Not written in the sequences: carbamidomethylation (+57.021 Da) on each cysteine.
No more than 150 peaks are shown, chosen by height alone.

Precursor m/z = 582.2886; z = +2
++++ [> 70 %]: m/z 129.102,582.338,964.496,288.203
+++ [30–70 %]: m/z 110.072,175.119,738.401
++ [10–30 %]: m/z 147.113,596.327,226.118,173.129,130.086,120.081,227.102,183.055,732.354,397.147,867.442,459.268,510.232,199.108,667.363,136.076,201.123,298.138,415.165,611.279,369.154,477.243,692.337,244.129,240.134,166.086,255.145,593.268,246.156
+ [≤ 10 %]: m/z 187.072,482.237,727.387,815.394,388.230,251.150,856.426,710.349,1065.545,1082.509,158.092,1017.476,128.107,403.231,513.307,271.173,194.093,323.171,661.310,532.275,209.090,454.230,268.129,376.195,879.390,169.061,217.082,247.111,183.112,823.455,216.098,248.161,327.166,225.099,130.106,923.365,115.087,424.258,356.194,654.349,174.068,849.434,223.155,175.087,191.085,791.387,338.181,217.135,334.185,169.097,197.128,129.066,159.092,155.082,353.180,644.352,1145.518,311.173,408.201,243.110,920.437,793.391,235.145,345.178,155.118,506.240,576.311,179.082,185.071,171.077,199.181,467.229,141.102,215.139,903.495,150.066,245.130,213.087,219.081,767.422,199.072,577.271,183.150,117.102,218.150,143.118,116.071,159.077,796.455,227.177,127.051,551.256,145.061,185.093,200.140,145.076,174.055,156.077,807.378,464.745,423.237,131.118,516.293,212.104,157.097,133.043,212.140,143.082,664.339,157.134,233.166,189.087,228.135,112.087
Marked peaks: 175.12 is y1; 288.20 is y2; 692.34 is y5; 244.13 is b2; 158.09 is y1-NH3; 271.17 is y2-NH3; 226.12 is b2-H2O; 227.10 is b2-NH3; 454.23 is b4-H2O; 112.09 is imm R-NH3; 159.09 is imm W; 245.13 is b2 isotope
Likeliest peptide: KDIDGW[+31.9898]EIR 85%
Chemical formula: C50H78N14O18 | Precursor error: +0.7 ppm | Explained intensity: 15% | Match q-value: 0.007 | Measured neutral mass: 1162.563 Da | Stretches of unproven order: K1-D2, I3-D4, G5-E7

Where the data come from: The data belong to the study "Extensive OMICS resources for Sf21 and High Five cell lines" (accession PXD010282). The study covers Spodoptera frugiperda and Trichoplusia ni. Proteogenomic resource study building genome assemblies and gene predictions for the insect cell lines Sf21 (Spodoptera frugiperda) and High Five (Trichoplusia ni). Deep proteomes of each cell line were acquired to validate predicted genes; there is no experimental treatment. Experimental condition: strain: Sf21; material: cells; extract: tryptic peptides, high pH reversed-phase prefractionated; method: MaxQuant Andromeda peak list, HCD FTMS. Proteins were subjected to digestion with trypsin. Fragment m/z values are singly charged equivalents where a charge could be assigned, and as recorded otherwise.